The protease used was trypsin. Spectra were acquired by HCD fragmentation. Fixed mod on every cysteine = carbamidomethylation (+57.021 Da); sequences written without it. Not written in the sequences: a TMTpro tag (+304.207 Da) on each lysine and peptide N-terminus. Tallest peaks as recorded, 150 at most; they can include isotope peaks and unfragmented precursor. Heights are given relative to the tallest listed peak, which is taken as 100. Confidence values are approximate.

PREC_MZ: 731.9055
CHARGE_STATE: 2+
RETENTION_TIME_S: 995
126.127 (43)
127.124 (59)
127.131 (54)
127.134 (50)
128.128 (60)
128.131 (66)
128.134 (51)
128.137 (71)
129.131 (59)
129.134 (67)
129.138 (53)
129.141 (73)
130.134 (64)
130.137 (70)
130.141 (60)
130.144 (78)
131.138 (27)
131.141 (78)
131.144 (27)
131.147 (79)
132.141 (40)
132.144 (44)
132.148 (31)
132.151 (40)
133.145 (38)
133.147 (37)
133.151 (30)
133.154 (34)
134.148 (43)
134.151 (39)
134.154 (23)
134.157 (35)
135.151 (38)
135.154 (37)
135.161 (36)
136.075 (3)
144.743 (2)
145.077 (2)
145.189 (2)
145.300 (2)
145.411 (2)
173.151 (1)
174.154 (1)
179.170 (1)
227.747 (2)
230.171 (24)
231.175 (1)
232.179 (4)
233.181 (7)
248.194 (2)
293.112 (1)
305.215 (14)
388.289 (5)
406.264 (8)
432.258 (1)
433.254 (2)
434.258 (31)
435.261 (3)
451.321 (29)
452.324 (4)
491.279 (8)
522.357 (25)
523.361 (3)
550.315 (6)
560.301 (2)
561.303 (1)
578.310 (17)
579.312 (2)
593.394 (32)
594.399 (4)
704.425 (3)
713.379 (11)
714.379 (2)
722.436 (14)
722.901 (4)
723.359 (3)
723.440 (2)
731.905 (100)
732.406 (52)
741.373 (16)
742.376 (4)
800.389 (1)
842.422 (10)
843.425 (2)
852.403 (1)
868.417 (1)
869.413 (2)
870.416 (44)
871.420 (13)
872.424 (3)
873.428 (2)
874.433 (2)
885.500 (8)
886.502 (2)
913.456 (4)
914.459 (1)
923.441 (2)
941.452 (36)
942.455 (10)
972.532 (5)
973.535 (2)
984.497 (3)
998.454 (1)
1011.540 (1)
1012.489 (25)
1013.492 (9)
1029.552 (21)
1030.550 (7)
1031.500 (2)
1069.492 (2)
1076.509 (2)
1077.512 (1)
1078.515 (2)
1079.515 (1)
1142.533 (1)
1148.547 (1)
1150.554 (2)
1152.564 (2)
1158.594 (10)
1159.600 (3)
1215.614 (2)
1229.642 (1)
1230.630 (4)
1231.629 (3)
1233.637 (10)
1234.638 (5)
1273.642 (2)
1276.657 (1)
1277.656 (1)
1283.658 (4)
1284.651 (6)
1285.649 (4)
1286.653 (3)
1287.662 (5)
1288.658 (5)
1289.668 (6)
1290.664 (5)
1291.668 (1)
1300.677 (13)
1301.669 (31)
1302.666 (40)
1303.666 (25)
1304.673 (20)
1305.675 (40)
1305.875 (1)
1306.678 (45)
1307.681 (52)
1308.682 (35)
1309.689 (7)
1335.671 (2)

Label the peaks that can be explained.
451.321 -> y1+ +K; 522.357 -> y2+ +A; 593.394 -> y3+ +A; 722.436 -> y4+ +E; 885.500 -> y5+ +Y; 972.532 -> y6+ +S; 1029.552 -> y7+ +G; 434.258 -> b1+ +E; 491.279 -> b2+ +G; 578.310 -> b3+ +S; 741.373 -> b4+ +Y; 870.416 -> b5+ +E; 941.452 -> b6+ +A; 1012.489 -> b7+ +A; 704.425 -> y4-H2O+; 1011.540 -> y7-H2O+; 560.301 -> b3-H2O+; 723.359 -> b4-H2O+; 852.403 -> b5-H2O+; 923.441 -> b6-H2O+; 406.264 -> a1+; 550.315 -> a3+; 713.379 -> a4+; 842.422 -> a5+; 913.456 -> a6+; 984.497 -> a7+; 722.901 -> p-H2O++; 731.905 -> p++; 293.112 -> YE internal; 136.075 -> imm Y; 305.215 -> tag ion; 126.127 -> reporter ion; 127.124 -> reporter ion; 127.131 -> reporter ion; 127.134 -> reporter ion; 128.128 -> reporter ion; 128.131 -> reporter ion; 128.134 -> reporter ion; 128.137 -> reporter ion; 129.131 -> reporter ion; 129.134 -> reporter ion; 129.138 -> reporter ion; 129.141 -> reporter ion; 130.134 -> reporter ion; 130.137 -> reporter ion; 130.141 -> reporter ion; 130.144 -> reporter ion; 131.138 -> reporter ion; 131.141 -> reporter ion; 131.144 -> reporter ion; 131.147 -> reporter ion; 132.141 -> reporter ion; 132.144 -> reporter ion; 132.148 -> reporter ion; 132.151 -> reporter ion; 133.145 -> reporter ion; 133.147 -> reporter ion; 133.151 -> reporter ion; 133.154 -> reporter ion; 134.148 -> reporter ion; 134.151 -> reporter ion; 134.154 -> reporter ion; 134.157 -> reporter ion; 135.151 -> reporter ion; 135.154 -> reporter ion; 135.161 -> reporter ion; 435.261 -> b1+ isotope; 452.324 -> y1+ isotope; 523.361 -> y2+ isotope; 561.303 -> b3-H2O+ isotope; 579.312 -> b3+ isotope; 594.399 -> y3+ isotope; 714.379 -> a4+ isotope; 723.440 -> y4+ isotope; 732.406 -> p++ isotope; 742.376 -> b4+ isotope; 843.425 -> a5+ isotope; 871.420 -> b5+ isotope; 872.424 -> b5+ 2nd isotope; 873.428 -> b5+ 3rd isotope; 886.502 -> y5+ isotope; 914.459 -> a6+ isotope; 942.455 -> b6+ isotope; 973.535 -> y6+ isotope; 1013.492 -> b7+ isotope; 1030.550 -> y7+ isotope

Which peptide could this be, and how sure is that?
EGSYEAAK (0.99)

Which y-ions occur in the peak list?
y1, y2, y3, y4, y5, y6 and y7.